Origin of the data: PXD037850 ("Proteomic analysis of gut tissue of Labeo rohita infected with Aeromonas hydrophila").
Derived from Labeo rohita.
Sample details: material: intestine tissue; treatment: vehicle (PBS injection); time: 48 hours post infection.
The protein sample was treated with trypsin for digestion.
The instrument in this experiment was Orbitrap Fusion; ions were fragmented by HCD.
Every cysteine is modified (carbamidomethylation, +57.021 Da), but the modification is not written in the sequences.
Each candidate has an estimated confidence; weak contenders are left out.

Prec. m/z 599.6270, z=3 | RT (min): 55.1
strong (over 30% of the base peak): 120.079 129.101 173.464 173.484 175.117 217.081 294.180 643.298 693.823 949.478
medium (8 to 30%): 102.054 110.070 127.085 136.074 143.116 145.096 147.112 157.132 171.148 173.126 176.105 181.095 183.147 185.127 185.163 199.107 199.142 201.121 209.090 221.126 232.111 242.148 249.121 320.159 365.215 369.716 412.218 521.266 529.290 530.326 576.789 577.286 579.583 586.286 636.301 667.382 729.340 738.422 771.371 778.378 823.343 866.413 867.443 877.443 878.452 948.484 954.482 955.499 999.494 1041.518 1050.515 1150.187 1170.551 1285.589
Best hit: EPLATDESSEAHELLR 0.99
Modifications: none; Formula: C75H121N21O30; Monoisotopic mass: 1795.8588 Da; Explained intensity: 27%; Bond coverage: 10 of 15; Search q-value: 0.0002; Order not shown by the fragments: E1-L3, S9-E10, E13-L15
Peak assignments: 175.117 y(1) | 530.326 y(4) | 667.382 y(5) | 738.422 y(6) | 369.716 y(6)^2 | 954.482 y(8) | 1041.518 y(9) | 521.266 y(9)^2 | 1170.551 y(10) | 1285.589 y(11) | 643.298 y(11)^2 | 693.823 y(12)^2 | 729.340 y(13)^2 | 209.090 b(2)-H2O | 102.054 a(1) | 199.107 a(2) | 110.070 imm H